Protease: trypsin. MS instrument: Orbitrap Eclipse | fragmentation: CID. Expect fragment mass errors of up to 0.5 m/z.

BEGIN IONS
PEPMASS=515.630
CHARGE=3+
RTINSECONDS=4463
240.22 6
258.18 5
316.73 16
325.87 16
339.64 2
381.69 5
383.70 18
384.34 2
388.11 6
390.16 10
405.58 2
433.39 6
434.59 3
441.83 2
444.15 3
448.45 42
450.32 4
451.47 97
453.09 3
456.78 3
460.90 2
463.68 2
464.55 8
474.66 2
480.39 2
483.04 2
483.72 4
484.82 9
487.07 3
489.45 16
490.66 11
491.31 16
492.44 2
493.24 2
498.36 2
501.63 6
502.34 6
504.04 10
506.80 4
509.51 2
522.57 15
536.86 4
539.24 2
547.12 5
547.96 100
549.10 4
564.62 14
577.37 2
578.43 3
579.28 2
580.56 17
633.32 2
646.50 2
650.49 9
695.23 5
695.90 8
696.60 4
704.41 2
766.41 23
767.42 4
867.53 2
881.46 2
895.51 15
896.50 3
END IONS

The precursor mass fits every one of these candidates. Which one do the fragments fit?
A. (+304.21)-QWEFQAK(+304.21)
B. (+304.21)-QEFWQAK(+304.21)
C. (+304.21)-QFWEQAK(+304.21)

C. Looking at matched b and y ions, we get 7 for A, 7 for B and 10 for C.

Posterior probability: 99%
Ion assignments: y1 = 451.47; y2 = 522.57; y3 = 650.49; y3(2+) = 325.87; y4(2+) = 390.16; b2 = 580.56; b3 = 766.41; b4 = 895.51; b4(2+) = 448.45; b6(2+) = 547.96; b3 isotope = 767.42; b4 isotope = 896.50